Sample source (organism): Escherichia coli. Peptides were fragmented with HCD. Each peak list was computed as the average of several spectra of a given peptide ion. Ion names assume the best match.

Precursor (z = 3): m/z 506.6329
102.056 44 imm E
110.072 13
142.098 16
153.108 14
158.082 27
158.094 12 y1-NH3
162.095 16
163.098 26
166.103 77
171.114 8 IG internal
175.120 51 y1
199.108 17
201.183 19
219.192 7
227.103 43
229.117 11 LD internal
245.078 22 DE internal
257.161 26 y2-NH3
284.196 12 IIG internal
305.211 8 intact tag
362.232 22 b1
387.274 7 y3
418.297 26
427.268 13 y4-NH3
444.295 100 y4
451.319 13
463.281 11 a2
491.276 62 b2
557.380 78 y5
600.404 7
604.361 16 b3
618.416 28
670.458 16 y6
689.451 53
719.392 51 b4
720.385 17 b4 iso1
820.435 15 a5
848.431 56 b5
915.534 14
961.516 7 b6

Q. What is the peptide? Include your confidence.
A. [+304.2054]-GELDEIIGIVR - very high, 99%

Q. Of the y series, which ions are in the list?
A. y1, y3, y4, y5 and y6.